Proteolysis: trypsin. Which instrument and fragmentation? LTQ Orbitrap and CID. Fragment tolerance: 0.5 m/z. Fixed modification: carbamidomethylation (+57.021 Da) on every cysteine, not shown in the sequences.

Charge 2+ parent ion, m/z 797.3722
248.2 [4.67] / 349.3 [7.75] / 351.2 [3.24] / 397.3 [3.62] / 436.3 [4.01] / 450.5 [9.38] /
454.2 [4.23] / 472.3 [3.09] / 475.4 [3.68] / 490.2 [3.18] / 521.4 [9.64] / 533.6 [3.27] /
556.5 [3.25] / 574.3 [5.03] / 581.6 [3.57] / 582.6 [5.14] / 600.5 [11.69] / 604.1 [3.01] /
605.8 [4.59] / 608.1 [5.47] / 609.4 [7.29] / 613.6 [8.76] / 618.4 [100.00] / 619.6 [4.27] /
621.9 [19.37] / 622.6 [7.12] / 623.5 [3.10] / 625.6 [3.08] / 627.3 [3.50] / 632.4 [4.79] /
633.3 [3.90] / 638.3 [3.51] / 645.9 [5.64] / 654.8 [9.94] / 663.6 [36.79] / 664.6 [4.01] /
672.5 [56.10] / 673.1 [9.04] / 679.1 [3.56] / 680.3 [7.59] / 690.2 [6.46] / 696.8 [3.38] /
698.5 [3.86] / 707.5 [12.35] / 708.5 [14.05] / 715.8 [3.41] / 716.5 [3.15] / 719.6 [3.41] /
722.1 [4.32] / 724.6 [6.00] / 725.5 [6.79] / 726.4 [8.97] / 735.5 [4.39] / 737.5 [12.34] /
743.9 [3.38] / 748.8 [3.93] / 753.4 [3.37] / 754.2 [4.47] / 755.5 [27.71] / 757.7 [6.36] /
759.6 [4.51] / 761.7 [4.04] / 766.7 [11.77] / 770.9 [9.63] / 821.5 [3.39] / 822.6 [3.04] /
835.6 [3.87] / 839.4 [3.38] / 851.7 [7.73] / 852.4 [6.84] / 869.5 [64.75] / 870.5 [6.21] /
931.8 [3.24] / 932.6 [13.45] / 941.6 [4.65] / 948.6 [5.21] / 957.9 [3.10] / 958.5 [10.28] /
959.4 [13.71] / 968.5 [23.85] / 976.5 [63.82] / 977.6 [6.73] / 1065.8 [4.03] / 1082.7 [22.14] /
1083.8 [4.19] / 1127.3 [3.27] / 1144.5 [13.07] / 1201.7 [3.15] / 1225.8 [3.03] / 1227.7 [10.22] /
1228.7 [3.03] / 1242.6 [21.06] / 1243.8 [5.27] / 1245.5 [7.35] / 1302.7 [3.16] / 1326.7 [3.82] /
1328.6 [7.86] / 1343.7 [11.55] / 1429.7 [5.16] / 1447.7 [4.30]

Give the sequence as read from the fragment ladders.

Taking the precursor at m/z 797.3722 with its charge of 2+, we get a neutral mass of 1592.730 Da.

y ladder from the C-terminus, baseline water + proton = 19.018:
y2 248.2: +229.2 = a gap that fits D + N, or K/Q + T (order open)
y3 349.3: +101.1 = T
y4 450.5: +101.2 = T
y5 521.4: +70.9 = A
y6 618.4: +97.0 = P
y7 755.5: +137.1 = H
y8 869.5: +114.0 = N
y9 968.5: +99.0 = V
y10 1082.7: +114.2 = N
y11 1242.6: +159.9 = C(+57.02)
y12 1343.7: +101.1 = T
Last y -> MH+ (whole peptide): 250.0 = a gap that fits H + L/I, or S + Y (order open)

b series (read from the N-terminus; start 1.007, a proton):
b? 725.5: +724.5 = a gap that this step does not resolve
b? 839.4: +113.9 = N
b? 976.5: +137.1 = H
b? 1144.5: +168.0 = a gap that fits A + P (order open)
b? 1245.5: +101.0 = T
b? 1447.7: +202.2 = a gap that fits A + M, or D + S, or T + T (order open)
Delta mass, final b ion to full peptide (MH+ minus water): 128.0 = K/Q

b 1447.7 plus y 248.2 differs from the neutral mass plus two protons by 101.2 = T

These singly charged ions give only part of the sequence: [250.0 Da]TCNVNHPATTT(K/Q).

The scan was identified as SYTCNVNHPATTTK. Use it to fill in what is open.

The gap of 250.0 is SY, calculated 250.095.
The peptide's calculated mass is 1592.725 Da.

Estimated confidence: 0.99
Explained peaks:
248.2 → y2
349.3 → y3
450.5 → y4
521.4 → y5
618.4 → y6
619.6 → y6 isotope
621.9 → y11²⁺
663.6 → y12-H2O²⁺
672.5 → y12²⁺
708.5 → b6-NH3
725.5 → b6
737.5 → y7-H2O
755.5 → y7
821.5 → b7-H2O
839.4 → b7
869.5 → y8
870.5 → y8 isotope
958.5 → b8-H2O
959.4 → b8-NH3
968.5 → y9
976.5 → b8
977.6 → b8 isotope
1082.7 → y10
1083.8 → y10 isotope
1144.5 → b10
1227.7 → b11-H2O
1242.6 → y11
1243.8 → y11 isotope
1245.5 → b11
1326.7 → y12-NH3
1328.6 → b12-H2O
1343.7 → y12
1429.7 → b13-H2O
1447.7 → b13